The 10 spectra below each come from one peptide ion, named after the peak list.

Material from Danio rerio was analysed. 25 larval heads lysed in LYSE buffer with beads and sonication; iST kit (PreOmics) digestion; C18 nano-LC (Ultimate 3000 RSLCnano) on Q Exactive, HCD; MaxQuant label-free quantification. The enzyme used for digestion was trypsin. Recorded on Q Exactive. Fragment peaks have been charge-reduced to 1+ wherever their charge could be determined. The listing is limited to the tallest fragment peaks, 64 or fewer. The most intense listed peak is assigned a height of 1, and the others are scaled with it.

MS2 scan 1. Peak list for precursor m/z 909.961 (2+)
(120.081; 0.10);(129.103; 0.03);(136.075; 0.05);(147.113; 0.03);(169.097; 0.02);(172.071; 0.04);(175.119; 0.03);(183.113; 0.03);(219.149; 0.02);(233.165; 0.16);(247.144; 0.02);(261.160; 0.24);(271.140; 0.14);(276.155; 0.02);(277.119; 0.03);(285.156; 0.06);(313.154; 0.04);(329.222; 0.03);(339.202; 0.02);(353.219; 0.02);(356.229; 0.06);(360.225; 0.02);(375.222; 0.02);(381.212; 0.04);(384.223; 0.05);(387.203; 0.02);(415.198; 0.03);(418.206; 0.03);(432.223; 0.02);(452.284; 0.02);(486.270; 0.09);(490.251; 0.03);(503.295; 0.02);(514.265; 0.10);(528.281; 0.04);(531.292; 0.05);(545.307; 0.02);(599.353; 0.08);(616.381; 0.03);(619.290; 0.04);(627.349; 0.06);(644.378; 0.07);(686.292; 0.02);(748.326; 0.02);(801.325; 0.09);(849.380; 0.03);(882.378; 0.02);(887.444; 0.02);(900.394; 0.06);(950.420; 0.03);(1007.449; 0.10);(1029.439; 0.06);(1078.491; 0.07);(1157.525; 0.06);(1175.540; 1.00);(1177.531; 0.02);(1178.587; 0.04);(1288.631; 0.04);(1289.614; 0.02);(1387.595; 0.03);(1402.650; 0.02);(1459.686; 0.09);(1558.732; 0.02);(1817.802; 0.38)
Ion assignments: 147.113 is y1 +K, 276.155 is y2 +E, 375.222 is y3 +V, 490.251 is y4 +D, 619.290 is y5 +E, 748.326 is y6 +E, 849.380 is y7 +T, 950.420 is y8 +T, 1007.449 is y9 +G, 1078.491 is y10 +A, 1175.540 is y11 +P, 1288.631 is y12 +L, 1402.650 is y13 +N, 1459.686 is y14 +G, 1558.732 is y15 +V, 261.160 is b2 +LF, 360.225 is b3 +V, 531.292 is b5 +GN, 644.378 is b6 +L, 129.103 is y1-H2O, 1157.525 is y11-H2O, 514.265 is b5-NH3, 627.349 is b6-NH3, 233.165 is a2, 503.295 is a5, 616.381 is a6, 169.097 is internal PA, 172.071 is internal GN, 219.149 is internal FV-CO, 247.144 is internal FV, 271.140 is internal VGN, 285.156 is internal GNL, 339.202 is internal LPAG, 384.223 is internal VGNL, 418.206 is internal FVGN, 120.081 is F immonium
Candidates, best first:
1. LFVGNLPAGTTEEDVEK	secure, 99%
Modified residues: none | Calculated monoisotopic mass: 1817.9047 Da | Backbone bonds with an ion: 15 of 16 | Protein match: Non-POU domain-containing octamer-binding protein isoform X1 (nono, A0AC58JHG1) | Position in protein: 74-90

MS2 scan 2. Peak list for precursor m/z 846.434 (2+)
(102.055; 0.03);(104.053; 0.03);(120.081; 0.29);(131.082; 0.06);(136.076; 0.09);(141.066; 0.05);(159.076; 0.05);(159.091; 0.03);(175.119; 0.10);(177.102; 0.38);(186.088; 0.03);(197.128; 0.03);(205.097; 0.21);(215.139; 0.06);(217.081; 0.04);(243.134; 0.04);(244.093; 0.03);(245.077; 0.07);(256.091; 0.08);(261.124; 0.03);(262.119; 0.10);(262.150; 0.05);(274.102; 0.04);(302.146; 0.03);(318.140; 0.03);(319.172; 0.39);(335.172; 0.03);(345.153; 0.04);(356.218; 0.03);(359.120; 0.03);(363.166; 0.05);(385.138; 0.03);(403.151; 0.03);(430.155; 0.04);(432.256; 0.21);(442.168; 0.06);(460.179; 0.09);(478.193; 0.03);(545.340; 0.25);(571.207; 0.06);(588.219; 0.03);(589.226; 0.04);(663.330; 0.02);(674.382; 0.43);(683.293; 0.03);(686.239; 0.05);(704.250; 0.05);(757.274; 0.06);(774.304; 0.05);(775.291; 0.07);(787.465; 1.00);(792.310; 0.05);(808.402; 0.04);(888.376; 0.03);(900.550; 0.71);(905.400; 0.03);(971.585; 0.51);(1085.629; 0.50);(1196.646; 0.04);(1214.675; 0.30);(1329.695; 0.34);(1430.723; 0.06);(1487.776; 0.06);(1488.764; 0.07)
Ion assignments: 175.119 is y1 +R, 262.150 is y2 +S, 319.172 is y3 +G, 432.256 is y4 +L, 545.340 is y5 +L, 674.382 is y6 +E, 787.465 is y7 +I, 900.550 is y8 +I, 971.585 is y9 +A, 1085.629 is y10 +N, 1214.675 is y11 +E, 1329.695 is y12 +D, 1487.776 is y14 +GT, 205.097 is b2 +GF, 262.119 is b3 +G, 363.166 is b4 +T, 478.193 is b5 +D, 792.310 is b8 +ENA, 905.400 is b9 +I, 1430.723 is b14, 302.146 is y3-NH3, 345.153 is b4-H2O, 460.179 is b5-H2O, 589.226 is b6-H2O, 704.250 is b7-NH3, 774.304 is b8-H2O, 775.291 is b8-NH3, 888.376 is b9-NH3, 177.102 is a2, 335.172 is a4, 131.082 is internal GT-CO, 141.066 is internal GT-H2O, 159.076 is internal GT, 186.088 is internal NA, 215.139 is internal IE-CO, 217.081 is internal TD, 243.134 is internal IE, 244.093 is internal EN, 245.077 is internal DE, 256.091 is internal GTD-H2O, 274.102 is internal GTD, 356.218 is internal IIE, 359.120 is internal DEN, 430.155 is internal DENA, 102.055 is E immonium, 120.081 is F immonium
Candidates, best first:
1. GFGTDENAIIELLGSR	secure, 99%
Modified residues: none | Calculated monoisotopic mass: 1690.8526 Da | Backbone bonds with an ion: 14 of 15 | Protein match: Annexin (anxa11b, A0A8M1PC84) | Position in protein: 195-210

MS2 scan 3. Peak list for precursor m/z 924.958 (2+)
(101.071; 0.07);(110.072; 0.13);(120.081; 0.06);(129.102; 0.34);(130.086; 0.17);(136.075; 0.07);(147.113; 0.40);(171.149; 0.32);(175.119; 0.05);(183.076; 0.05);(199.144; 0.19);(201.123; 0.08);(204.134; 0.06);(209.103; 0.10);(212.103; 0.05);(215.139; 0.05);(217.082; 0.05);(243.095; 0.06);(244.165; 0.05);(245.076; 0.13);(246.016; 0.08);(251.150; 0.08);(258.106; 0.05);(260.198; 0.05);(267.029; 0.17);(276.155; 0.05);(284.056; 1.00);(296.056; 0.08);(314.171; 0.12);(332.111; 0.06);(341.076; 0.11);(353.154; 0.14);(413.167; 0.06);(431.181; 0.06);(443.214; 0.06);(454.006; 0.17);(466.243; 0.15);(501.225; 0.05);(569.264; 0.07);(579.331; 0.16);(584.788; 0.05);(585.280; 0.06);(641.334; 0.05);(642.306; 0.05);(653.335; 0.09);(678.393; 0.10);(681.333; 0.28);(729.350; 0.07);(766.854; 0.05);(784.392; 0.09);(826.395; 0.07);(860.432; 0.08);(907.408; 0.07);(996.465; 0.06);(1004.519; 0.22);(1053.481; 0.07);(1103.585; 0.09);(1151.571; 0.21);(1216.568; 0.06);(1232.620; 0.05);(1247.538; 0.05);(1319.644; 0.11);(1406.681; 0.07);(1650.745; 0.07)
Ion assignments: 147.113 is y1 +K, 1004.519 is y8, 1103.585 is y9 +V, 1232.620 is y10 +E, 1319.644 is y11 +S, 1406.681 is y12 +S, 1650.745 is y14 +DE, 199.144 is b2 +VV, 314.171 is b3 +D, 443.214 is b4 +E, 129.102 is y1-H2O, 130.086 is y1-NH3, 171.149 is a2, 101.071 is Q immonium
Candidates, best first:
1. VVDESSEVEQIEETKK	secure, 99%
Modified residues: none | Calculated monoisotopic mass: 1847.9000 Da | Backbone bonds with an ion: 8 of 15 | Protein match: Si:ch211-243g18.2 (si:ch211-243g18.2, F6P9S6) | Position in protein: 413-428

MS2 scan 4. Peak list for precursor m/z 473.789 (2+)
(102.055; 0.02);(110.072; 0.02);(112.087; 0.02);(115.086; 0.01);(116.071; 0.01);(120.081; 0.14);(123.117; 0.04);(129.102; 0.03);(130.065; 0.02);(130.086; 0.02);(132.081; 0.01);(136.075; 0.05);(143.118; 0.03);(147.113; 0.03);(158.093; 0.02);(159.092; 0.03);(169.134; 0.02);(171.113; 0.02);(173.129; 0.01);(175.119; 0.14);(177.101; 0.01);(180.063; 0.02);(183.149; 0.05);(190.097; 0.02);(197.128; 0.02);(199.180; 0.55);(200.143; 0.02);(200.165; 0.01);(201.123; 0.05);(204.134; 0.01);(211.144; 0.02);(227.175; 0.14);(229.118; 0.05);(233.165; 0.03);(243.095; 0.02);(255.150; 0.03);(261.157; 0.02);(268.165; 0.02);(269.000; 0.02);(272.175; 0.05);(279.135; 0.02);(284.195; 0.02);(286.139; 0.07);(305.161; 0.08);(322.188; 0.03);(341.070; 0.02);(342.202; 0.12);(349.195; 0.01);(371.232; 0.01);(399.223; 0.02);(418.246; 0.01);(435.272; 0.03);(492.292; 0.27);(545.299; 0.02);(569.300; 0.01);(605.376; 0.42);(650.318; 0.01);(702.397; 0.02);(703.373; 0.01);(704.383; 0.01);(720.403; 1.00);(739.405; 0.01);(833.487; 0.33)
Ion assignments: 175.119 is y1 +R, 322.188 is y2 +F, 435.272 is y3 +L, 492.292 is y4 +G, 605.376 is y5 +L, 720.403 is y6 +D, 833.487 is y7 +L, 227.175 is b2 +IL, 342.202 is b3 +D, 158.093 is y1-NH3, 305.161 is y2-NH3, 418.246 is y3-NH3, 702.397 is y6-H2O, 703.373 is y6-NH3, 199.180 is a2, 143.118 is internal LG-CO, 171.113 is internal LG, 201.123 is internal LD-CO, 229.118 is internal LD, 284.195 is internal LGL, 286.139 is internal DLG, 399.223 is internal LDLG, 112.087 is R-NH3 immonium, 120.081 is F immonium
Candidates, best first:
1. ILDLGLFR	secure, 99%
Modified residues: none | Calculated monoisotopic mass: 945.5648 Da | Backbone bonds with an ion: 7 of 7 | Protein match: Receptor tyrosine kinase-like orphan receptor 2 (ror2, E7FCE4) | Position in protein: 633-640

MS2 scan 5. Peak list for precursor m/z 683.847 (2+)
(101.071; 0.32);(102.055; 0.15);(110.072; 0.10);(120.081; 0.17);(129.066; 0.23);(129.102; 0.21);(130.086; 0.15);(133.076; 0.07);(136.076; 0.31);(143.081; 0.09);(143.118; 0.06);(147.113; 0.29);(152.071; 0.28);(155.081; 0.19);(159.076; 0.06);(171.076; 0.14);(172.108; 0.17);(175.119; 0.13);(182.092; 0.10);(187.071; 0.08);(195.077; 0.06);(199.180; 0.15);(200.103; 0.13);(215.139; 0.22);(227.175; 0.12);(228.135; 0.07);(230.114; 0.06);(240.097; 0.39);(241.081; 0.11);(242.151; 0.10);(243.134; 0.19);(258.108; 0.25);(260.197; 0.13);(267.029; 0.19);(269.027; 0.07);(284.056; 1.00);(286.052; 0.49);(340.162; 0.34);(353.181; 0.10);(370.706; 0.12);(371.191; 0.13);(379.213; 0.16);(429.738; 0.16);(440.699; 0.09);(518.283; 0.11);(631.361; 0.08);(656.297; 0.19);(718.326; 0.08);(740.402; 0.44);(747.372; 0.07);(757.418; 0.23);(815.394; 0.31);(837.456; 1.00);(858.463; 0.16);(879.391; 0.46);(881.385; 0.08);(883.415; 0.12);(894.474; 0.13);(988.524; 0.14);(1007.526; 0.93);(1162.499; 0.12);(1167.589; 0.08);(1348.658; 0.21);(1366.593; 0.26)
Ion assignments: 340.162 is y3 +PHS, 656.297 is y7, 883.415 is y9 +NI, 243.134 is b2 +LE, 371.191 is b3 +Q, 353.181 is b3-H2O, 215.139 is a2, 101.071 is Q immonium, 102.055 is E immonium, 110.072 is H immonium
Candidates, best first:
1. LEQLNISASAPHS	probable, 90%
Modified residues: none | Calculated monoisotopic mass: 1365.6888 Da | Backbone bonds with an ion: 5 of 12 | Protein match: Small ribosomal subunit protein uS17m (mrps17, Q503X4) | Position in protein: 124-136

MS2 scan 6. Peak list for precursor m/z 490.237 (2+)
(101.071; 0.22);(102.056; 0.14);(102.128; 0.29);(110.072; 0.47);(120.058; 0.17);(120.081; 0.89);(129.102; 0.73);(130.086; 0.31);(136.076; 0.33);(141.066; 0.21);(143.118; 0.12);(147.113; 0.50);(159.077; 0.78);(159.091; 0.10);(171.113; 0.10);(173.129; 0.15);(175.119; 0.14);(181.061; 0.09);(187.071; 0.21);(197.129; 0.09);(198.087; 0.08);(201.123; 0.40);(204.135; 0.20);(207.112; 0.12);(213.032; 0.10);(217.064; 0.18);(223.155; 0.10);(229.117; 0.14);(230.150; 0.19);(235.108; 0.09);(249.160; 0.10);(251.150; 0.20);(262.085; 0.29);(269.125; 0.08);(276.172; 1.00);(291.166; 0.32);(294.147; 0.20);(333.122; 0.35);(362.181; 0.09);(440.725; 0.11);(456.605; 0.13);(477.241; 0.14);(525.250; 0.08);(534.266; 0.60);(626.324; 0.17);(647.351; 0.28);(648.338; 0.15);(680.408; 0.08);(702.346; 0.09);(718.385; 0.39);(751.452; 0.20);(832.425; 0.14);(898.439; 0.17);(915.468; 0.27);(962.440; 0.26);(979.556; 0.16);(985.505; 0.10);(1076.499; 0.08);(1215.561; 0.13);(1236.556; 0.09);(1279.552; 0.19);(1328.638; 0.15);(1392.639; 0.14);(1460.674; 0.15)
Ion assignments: 147.113 is y1 +K, 204.135 is y2 +G, 291.166 is y3 +S, 477.241 is y4 +W, 534.266 is y5 +G, 647.351 is y6 +I, 718.385 is y7 +A, 832.425 is y8 +N, 262.085 is b2 +M[+15.9949]N, 333.122 is b3 +A, 129.102 is y1-H2O, 130.086 is y1-NH3, 198.087 is b2-CH4SO, 269.125 is b3-CH4SO, 159.091 is W immonium
Candidates, best first:
1. M[+15.9949]NAIGWSGK	secure, 99%
Modified residues: oxidation on M1 | Calculated monoisotopic mass: 978.4593 Da | Backbone bonds with an ion: 8 of 8 | Protein match: Metaxin-2 (mtx2, Q6WFZ4) | Position in protein: 169-177

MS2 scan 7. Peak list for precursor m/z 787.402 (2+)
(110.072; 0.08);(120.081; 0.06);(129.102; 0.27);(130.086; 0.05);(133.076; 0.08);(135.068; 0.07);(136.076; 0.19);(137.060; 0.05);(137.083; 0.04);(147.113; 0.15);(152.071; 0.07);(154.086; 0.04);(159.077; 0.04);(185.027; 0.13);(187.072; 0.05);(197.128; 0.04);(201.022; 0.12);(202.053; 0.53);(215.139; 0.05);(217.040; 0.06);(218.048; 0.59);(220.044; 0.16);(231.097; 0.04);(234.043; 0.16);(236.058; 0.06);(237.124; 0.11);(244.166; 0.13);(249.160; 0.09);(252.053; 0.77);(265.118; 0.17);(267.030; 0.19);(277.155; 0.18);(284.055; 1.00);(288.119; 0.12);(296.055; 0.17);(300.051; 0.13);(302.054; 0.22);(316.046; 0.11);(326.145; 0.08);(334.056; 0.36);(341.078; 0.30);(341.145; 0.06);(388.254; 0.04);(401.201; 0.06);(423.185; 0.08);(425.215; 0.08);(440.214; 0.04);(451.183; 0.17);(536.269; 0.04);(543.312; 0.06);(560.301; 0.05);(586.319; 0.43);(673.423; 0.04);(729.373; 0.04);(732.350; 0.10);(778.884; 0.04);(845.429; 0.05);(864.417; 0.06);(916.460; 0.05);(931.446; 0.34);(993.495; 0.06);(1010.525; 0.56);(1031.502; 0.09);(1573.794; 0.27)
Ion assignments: 147.113 is y1 +K, 388.254 is y3 +LQ, 560.301 is y5 +GD, 732.350 is y7 +GD, 845.429 is y8 +L, 916.460 is y9 +A, 1031.502 is y10 +D, 543.312 is b5, 729.373 is b7 +DA, 536.269 is b11²⁺, 129.102 is y1-H2O, 130.086 is y1-NH3, 778.884 is precursor-NH3²⁺, 1573.794 is precursor
Candidates, best first:
1. KTEAIDALGDGDLQK	probable, 90%
Modified residues: none | Calculated monoisotopic mass: 1572.7995 Da | Backbone bonds with an ion: 8 of 14 | Protein match: Hsc70-interacting protein (st13, Q6NX98) | Position in protein: 121-135

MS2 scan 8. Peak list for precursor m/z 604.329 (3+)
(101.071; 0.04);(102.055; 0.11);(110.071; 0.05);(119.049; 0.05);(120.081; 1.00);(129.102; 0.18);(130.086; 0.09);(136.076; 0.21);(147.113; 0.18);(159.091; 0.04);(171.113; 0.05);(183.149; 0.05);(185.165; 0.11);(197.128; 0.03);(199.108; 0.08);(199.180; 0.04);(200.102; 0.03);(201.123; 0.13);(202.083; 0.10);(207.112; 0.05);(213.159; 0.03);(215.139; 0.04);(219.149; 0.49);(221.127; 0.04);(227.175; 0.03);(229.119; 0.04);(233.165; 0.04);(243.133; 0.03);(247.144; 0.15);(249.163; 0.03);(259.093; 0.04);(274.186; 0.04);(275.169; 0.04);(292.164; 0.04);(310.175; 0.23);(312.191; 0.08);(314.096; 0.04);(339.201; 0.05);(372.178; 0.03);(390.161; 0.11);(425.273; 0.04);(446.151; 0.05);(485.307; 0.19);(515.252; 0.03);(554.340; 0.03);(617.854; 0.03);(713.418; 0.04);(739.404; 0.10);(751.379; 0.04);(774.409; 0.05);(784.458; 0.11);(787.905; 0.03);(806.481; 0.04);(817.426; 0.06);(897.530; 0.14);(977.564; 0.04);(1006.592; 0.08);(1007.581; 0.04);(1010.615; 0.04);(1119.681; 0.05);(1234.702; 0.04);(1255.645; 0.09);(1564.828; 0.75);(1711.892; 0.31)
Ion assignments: 147.113 is y1 +K, 310.175 is y2 +Y, 806.481 is y6, 1006.592 is y8 +SL, 1119.681 is y9 +L, 1234.702 is y10 +D, 617.854 is y10²⁺, 739.404 is y12²⁺ +NE, 1564.828 is y13 +S, 1711.892 is y14 +F, 247.144 is b2 +VF, 129.102 is y1-H2O, 130.086 is y1-NH3, 292.164 is y2-H2O, 774.409 is y13-NH3²⁺, 219.149 is a2, 199.180 is internal LI-CO, 201.123 is internal LS, 202.083 is internal SN, 227.175 is internal LI, 229.119 is internal DL, 446.151 is internal SNED, 102.055 is E immonium, 120.081 is F immonium, 136.076 is Y immonium
Candidates, best first:
1. VFSNEDLSLNRLIYK	secure, 99%
Modified residues: none | Calculated monoisotopic mass: 1809.9625 Da | Backbone bonds with an ion: 9 of 14 | Protein match: Chondroitin sulfate proteoglycan 4 isoform X1 (cspg4, A0AC58IX25) | Position in protein: 955-969

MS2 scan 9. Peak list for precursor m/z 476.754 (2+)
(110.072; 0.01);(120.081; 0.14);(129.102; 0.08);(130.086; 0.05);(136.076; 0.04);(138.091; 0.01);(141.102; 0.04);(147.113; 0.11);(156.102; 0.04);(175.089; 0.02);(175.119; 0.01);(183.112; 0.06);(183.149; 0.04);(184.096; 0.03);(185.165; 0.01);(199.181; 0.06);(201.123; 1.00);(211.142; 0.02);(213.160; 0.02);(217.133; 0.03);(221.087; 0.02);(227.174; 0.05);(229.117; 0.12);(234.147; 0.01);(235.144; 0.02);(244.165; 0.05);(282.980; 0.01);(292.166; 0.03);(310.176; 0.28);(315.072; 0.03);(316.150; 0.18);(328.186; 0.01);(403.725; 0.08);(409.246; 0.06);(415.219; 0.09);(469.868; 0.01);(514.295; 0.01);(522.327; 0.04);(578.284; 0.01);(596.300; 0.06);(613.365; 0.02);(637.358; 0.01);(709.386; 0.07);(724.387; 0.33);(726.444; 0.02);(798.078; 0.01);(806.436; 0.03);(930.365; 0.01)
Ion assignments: 147.113 is y1 +K, 310.176 is y2 +Y, 409.246 is y3 +V, 522.327 is y4 +I, 637.358 is y5 +D, 724.387 is y6 +S, 229.117 is b2 +DL, 316.150 is b3 +S, 129.102 is y1-H2O, 130.086 is y1-NH3, 292.166 is y2-H2O, 201.123 is a2, 185.165 is internal IV-CO, 213.160 is internal IV, 328.186 is internal DIV, 415.219 is internal SDIV, 136.076 is Y immonium
Candidates, best first:
1. DLSDIVYK	secure, 99%
Modified residues: none | Calculated monoisotopic mass: 951.4913 Da | Backbone bonds with an ion: 6 of 7 | Protein match: Nebulin isoform X1 (neb, A0AC58GGB3) | Position in protein: 212-219

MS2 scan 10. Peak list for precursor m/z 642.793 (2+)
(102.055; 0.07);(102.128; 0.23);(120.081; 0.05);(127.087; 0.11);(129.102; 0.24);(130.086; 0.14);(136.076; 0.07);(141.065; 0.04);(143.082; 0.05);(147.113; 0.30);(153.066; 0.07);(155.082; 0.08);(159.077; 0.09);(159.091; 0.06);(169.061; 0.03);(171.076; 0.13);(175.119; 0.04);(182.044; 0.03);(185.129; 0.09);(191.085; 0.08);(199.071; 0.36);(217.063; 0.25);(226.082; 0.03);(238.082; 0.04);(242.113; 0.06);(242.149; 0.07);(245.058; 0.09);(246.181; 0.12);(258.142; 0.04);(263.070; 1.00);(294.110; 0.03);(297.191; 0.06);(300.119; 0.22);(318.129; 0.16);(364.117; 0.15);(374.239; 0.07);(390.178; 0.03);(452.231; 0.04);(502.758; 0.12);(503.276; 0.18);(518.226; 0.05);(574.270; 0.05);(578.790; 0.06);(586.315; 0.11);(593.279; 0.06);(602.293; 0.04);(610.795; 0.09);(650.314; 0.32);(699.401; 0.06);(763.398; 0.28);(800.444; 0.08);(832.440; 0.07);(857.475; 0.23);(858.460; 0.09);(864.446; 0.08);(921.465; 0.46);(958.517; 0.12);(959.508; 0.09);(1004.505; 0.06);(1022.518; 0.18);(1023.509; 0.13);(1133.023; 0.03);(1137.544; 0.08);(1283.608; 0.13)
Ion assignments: 147.113 is y1 +K, 246.181 is y2 +V, 374.239 is y3 +Q, 503.276 is y4 +E, 650.314 is y5 +M[+15.9949], 763.398 is y6 +I, 864.446 is y7 +T, 921.465 is y8 +G, 1022.518 is y9 +T, 1137.544 is y10 +D, 263.070 is b2 +M[+15.9949]D, 364.117 is b3 +T, 129.102 is y1-H2O, 130.086 is y1-NH3, 586.315 is y5-CH4SO, 699.401 is y6-CH4SO, 857.475 is y8-CH4SO, 452.231 is y8-H2O²⁺, 958.517 is y9-CH4SO, 1004.505 is y9-H2O, 502.758 is y9-H2O²⁺, 199.071 is b2-CH4SO, 245.058 is b2-H2O, 300.119 is b3-CH4SO, 610.795 is precursor-CH4SO²⁺, 141.065 is internal TG-H2O, 159.077 is internal TG, 518.226 is internal IM[+15.9949]EQ, 102.055 is E immonium
Candidates, best first:
1. M[+15.9949]DTGTIM[+15.9949]EQVK	secure, 99%
Modified residues: oxidation on M1 and oxidation on M7 | Calculated monoisotopic mass: 1283.5737 Da | Backbone bonds with an ion: 10 of 10 | Protein match: Mitochondrial import inner membrane translocase subunit Tim13 (timm13, Q6DGJ3) | Position in protein: 17-27